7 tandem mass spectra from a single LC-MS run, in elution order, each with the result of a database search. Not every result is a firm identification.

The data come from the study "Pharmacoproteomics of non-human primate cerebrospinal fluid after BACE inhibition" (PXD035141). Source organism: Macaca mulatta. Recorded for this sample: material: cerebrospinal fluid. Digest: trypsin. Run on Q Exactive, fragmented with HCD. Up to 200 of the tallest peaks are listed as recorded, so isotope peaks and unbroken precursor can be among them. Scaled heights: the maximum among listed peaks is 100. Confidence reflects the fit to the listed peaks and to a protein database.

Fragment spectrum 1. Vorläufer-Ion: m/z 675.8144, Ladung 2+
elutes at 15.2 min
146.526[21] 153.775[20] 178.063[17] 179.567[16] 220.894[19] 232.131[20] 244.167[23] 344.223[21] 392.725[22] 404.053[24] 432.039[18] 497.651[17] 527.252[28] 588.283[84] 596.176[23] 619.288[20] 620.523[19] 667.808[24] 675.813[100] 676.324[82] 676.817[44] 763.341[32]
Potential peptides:
1) NPSHNNVPC(cam)SPK - weak
Precursor neutral mass: 1349.614 Da
Assigned peaks: prec(2+) (675.813), y5 (588.283), b7 (763.341), y2 (244.167)

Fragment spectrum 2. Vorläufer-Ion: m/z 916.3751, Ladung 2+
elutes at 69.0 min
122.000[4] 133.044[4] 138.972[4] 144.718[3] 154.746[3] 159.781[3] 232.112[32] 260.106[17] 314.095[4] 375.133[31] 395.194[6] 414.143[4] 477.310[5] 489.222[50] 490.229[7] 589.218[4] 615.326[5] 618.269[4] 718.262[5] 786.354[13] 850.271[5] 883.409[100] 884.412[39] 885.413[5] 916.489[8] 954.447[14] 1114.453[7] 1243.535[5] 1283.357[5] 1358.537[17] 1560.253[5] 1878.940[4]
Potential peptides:
1) C(cam)VDVDEC(cam)APPAEPC(cam)GR - very strong
Precursor error: +1.2 ppm; Explained intensity: 84%; Taxon: Macaca mulatta; Precursor neutral mass: 1830.736 Da
Assigned peaks: y8 (883.409), y4 (489.222), y8 isotope (884.412), a2 (232.112), b3 (375.133), b2 (260.106), y12 (1358.537), y9 (954.447), y7 (786.354), y4 isotope (490.229), PPAE internal (395.194), b6 (718.262), y11 (1243.535), y8 2nd isotope (885.413), y5 (618.269), b5 (589.218), a1 (133.044)

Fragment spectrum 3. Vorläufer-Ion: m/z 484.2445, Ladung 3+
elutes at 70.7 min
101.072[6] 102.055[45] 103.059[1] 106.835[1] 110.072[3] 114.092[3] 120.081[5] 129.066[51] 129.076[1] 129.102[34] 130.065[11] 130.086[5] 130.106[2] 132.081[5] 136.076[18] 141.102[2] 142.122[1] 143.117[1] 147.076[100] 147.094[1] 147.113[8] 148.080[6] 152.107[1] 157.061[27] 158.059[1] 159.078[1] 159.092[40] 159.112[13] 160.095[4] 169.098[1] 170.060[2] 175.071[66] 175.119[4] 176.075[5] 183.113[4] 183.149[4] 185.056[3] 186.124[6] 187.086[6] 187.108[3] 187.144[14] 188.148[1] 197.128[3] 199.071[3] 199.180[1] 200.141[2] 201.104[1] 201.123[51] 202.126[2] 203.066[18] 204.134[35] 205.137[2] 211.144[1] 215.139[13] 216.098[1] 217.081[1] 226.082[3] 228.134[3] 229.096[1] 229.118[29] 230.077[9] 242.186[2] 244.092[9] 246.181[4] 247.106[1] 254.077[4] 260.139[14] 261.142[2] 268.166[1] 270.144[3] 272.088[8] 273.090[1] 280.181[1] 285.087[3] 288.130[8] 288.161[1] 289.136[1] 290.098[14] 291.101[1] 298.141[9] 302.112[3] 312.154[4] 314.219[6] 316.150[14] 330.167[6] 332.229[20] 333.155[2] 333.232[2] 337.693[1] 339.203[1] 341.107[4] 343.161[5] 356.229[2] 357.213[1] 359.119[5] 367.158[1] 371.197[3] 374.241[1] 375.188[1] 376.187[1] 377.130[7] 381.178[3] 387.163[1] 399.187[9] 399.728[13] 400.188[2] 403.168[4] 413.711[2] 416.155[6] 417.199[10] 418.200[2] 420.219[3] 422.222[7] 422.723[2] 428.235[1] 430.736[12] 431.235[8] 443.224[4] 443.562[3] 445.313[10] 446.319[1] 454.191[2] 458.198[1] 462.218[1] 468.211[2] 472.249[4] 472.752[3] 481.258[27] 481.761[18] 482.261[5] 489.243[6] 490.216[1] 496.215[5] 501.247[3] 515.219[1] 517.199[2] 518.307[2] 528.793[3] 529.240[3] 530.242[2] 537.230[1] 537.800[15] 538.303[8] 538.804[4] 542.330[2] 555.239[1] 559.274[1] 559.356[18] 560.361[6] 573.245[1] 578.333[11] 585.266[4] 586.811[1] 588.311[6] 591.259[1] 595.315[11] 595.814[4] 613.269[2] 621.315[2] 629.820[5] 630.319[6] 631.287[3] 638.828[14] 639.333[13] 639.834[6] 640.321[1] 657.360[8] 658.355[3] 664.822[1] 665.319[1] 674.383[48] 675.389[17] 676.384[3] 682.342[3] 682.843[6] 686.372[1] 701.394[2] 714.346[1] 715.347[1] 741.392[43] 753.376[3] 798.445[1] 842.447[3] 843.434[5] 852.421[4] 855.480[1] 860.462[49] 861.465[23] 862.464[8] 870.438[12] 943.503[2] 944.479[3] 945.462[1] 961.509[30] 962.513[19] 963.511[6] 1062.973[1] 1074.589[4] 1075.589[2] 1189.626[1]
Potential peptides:
1) SSSDLTWDNLKGK - very strong
Precursor error: +1.2 ppm; Explained intensity: 71%; Precursor neutral mass: 1449.712 Da
Assigned peaks: a2 (147.076), b2 (175.071), DL-28 internal (201.123), y7 (860.462), y6 (674.383), Imm-W (159.092), y2 (204.134), y1-18 (129.102), y8 (961.509), DL internal (229.118), b2-18 (157.061), y8(2+) (481.258), y7 isotope (861.465), y3 (332.229), y8 isotope (962.513), SD internal (203.066), y5 (559.356), y8(2+) isotope (481.761), y6 isotope (675.389), y9(2+) (537.800), LT-28 internal (187.144), SDL internal (316.150), y11(2+) (638.828), SSD internal (290.098), LT internal (215.139), y11(2+) isotope (639.333), y7(2+) (430.736), y10(2+) (595.315), SDLT internal (417.199), y4 (445.313), b3-18 (244.092), DN internal (230.077), SDL-18 internal (298.141), y7 2nd isotope (862.464), y6-17 (657.360), y1 (147.113), y7(2+) isotope (431.235), SSD-18 internal (272.088), y9(2+) isotope (538.303), y7-17(2+) (422.222), b4 (377.130), a2 isotope (148.080), DLT internal (330.167), y11-17(2+) (630.319), y3-18 (314.219), y5 isotope (560.361), y8 2nd isotope (963.511), y2-18 (186.124), y11(2+) 2nd isotope (639.834), WDN internal (416.155), y12(2+) isotope (682.843), y8(2+) 2nd isotope (482.261), y7-17 (843.434), y1-17 (130.086), b4-18 (359.119), DNL internal (343.161), b2 isotope (176.075), y11-18(2+) (629.820), y10(2+) isotope (595.814), Imm-W isotope (160.095), y9(2+) 2nd isotope (538.804), y9 (1074.589), DLT-18 internal (312.154), y8-18(2+) (472.249), WDNL internal (529.240), y7-18 (842.447), SD-18 internal (185.056), y12(2+) (682.342), y8-17 (944.479), y8-18(2+) isotope (472.752), y9-18(2+) (528.793), y2-17 (187.108), NL internal (228.134), WD internal (302.112), LT-18 internal (197.128), NL-28 internal (200.141), LK internal (242.186), DL-28 internal isotope (202.126), y9 isotope (1075.589), y5-17 (542.330), y8-18 (943.503), y7-17(2+) isotope (422.723), y2 isotope (205.137), y3 isotope (333.232), y1-18 isotope (130.106), WDNL internal isotope (530.242), SDLT internal isotope (418.200), NLK internal (356.229), y4 isotope (446.319), b5 (490.216), y10 (1189.626), LT-28 internal isotope (188.148), SSD internal isotope (291.101), y5(2+) (280.181), y6(2+) (337.693), a5 (462.218), SSD-18 internal isotope (273.090), b6 (591.259)

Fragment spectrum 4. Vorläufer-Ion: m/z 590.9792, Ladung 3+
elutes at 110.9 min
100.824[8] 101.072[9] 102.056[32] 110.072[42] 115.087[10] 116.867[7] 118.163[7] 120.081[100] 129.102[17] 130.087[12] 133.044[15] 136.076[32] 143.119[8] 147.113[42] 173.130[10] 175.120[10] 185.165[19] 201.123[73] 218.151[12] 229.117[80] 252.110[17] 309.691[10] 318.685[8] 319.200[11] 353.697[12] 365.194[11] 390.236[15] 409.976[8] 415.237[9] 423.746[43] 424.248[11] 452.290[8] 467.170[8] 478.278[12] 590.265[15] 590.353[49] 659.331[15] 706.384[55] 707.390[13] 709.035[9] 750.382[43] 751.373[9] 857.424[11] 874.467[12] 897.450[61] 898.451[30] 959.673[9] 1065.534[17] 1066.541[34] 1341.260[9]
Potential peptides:
1) VELLHNPAFC(cam)SLATAK - very strong
Precursor error: +1.3 ppm; Explained intensity: 66%; Precursor neutral mass: 1769.916 Da
Assigned peaks: Imm-F (120.081), b2 (229.117), a2 (201.123), y8 (897.450), b6 (706.384), y7 (750.382), y1 (147.113), Imm-H (110.072), Imm-E (102.056), y8 isotope (898.451), HN internal (252.110), y1-18 (129.102), y10 (1065.534), Imm-C(cam) (133.044), y4 (390.236), b6 isotope (707.390), b8 (874.467), y1-17 (130.087), b6(2+) (353.697), y2 (218.151), LLHN internal (478.278), y3 (319.200), LHN internal (365.194)

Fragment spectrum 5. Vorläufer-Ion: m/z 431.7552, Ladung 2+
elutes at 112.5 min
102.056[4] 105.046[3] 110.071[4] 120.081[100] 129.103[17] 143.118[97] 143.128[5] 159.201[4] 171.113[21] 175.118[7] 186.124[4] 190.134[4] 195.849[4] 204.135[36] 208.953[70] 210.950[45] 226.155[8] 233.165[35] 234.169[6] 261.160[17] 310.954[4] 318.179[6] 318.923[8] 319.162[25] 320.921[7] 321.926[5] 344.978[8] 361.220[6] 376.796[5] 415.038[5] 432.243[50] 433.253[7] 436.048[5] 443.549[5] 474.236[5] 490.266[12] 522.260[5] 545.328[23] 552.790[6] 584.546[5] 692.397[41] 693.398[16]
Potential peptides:
1) GLFIIDGK - weak
Precursor neutral mass: 861.496 Da
Assigned peaks: Imm-F (120.081), a2 (143.118), y6 (692.397), y2 (204.135), LF-28 internal (233.165), y3 (319.162), y5 (545.328), b2 (171.113), LF internal (261.160), y1-18 (129.103), y6 isotope (693.398), b3 (318.179), LF-28 internal isotope (234.169), y2-18 (186.124)

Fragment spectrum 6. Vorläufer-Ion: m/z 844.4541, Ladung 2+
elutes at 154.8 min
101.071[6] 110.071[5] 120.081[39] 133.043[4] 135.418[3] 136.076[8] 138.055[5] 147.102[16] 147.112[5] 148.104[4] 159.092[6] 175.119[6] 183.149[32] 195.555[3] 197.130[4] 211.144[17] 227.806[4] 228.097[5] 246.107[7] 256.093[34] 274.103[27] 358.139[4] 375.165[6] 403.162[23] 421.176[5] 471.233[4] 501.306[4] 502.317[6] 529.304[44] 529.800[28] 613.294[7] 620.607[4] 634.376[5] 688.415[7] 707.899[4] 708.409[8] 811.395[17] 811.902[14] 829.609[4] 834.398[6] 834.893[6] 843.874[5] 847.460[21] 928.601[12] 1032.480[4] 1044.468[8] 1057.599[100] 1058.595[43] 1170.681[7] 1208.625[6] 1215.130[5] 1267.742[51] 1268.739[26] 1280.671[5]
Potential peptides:
1) DGTFPLPIGQSVTVTR - strong
Precursor error: -0.3 ppm; Explained intensity: 72%; Precursor neutral mass: 1686.894 Da
Assigned peaks: y10 (1057.599), y12 (1267.742), y10(2+) (529.304), y10 isotope (1058.595), Imm-F (120.081), b3-18 (256.093), PL-28 internal (183.149), y10(2+) isotope (529.800), b3 (274.103), y12 isotope (1268.739), b4-18 (403.162), y8 (847.460), PL internal (211.144), b6-18 (613.294), y11 (1170.681), a3 (246.107), Imm-Q (101.071), y1 (175.119), y12(2+) (634.376), b4 (421.176), y13(2+) (707.899)

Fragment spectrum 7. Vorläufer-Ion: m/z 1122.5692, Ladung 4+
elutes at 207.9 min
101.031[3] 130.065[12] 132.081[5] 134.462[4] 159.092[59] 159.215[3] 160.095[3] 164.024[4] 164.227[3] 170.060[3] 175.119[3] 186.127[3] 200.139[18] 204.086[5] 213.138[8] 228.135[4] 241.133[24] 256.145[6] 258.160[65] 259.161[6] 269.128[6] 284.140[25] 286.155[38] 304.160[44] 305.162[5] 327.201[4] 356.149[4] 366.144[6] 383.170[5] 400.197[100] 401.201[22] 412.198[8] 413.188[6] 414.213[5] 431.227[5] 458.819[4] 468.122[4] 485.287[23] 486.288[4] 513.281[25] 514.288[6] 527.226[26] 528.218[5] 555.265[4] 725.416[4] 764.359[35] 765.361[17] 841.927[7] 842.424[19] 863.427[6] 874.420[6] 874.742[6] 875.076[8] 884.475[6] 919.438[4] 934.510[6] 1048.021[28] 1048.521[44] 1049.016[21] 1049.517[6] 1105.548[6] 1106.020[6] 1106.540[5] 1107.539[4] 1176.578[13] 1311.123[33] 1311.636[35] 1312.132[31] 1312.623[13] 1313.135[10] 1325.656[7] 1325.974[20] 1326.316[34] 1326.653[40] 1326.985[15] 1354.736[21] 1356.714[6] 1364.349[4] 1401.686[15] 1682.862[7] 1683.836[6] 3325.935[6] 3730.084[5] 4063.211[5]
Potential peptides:
1) WVNLPEESLLRPAYVVPWQDPWEPFYVAGGKVPTFDER - strong
Precursor error: +1.1 ppm; Explained intensity: 62%; Taxon: Macaca mulatta; Precursor neutral mass: 4486.248 Da
Assigned peaks: b3 (400.197), a2 (258.160), Imm-W (159.092), y2 (304.160), y9 (1048.521), b2 (286.155), y6 (764.359), y22(2+) (1311.123), y18(2+) (1048.021), PWQD internal (527.226), PW internal (284.140), b4 (513.281), a4 (485.287), b3 isotope (401.201), NL-28 internal (200.139), y6 isotope (765.361), y24-17(2+) (1401.686), y11 (1176.578), PWQ internal (412.198), y15 (1682.862), y15(2+) (841.927), y34(3+) (1325.656), PW-28 internal (256.145), y22(3+) (874.420), b15(2+) (884.475), b4 isotope (514.288), y10 (1105.548), y7 (863.427), y9 isotope (1049.517), a2 isotope (259.161), PAYV internal (431.227), b3-17 (383.170), y2 isotope (305.162), VNL internal (327.201), NL internal (228.135), a4 isotope (486.288), y1 (175.119), Imm-W isotope (160.095)